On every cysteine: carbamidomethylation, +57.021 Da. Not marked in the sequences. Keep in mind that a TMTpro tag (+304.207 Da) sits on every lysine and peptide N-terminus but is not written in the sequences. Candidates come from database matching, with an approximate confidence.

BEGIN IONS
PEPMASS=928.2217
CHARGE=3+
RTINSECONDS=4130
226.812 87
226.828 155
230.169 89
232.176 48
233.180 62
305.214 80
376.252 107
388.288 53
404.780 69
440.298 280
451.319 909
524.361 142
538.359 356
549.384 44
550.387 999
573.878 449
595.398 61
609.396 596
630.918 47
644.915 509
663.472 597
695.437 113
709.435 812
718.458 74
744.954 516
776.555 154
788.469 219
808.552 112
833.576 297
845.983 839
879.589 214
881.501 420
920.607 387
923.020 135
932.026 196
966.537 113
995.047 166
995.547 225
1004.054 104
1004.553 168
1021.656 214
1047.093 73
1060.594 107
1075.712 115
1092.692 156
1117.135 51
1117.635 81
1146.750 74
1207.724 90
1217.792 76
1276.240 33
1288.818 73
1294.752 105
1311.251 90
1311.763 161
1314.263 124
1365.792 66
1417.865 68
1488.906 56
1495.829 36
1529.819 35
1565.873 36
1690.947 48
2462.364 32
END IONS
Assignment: AKAPVAAAEASDATSGLIVK, 99%
Molecular formula: C105[13C]21H215N25[15N]6O37
Calculated mass: 2781.6422 Da
Share of listed intensity explained: 88%
Cleavages seen: 18 of 19
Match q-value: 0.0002
Residues whose order the peaks leave open: P4-V5
Fragment annotation:
y2: 550.39
y1: 451.32
b12++: 845.98
b9++: 709.44
y3: 663.47
b7++: 609.40
b10++: 744.95
b8++: 644.92
b6++: 573.88
b13++: 881.50
y6: 920.61
b5++: 538.36
y5: 833.58
b3++: 440.30
b16-NH3++: 995.55
b11++: 788.47
y7: 1021.66
b3: 879.59
b14++: 932.03
b16++ iso1: 1004.55
b16-H2O++: 995.05
y8: 1092.69
y4: 776.56
b14-H2O++: 923.02
b5: 1075.71
b15-H2O++: 966.54
b2: 808.55
b17++: 1060.59
b1: 376.25
y10: 1294.75
b16++: 1004.05
y9: 1207.72
b18++ iso1: 1117.64
whole tag: 305.21
b7: 1217.79
b6: 1146.75
b8: 1288.82
b2++: 404.78
b9: 1417.87
y11: 1365.79
b10: 1488.91
b18++: 1117.14
b12: 1690.95
y13: 1565.87

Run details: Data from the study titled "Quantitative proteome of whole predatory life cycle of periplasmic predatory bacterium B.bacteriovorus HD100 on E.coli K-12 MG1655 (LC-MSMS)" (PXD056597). The sample material stems from Bdellovibrio bacteriovorus HD100. Digested with trypsin. The mass spectrometer was Orbitrap Fusion Lumos.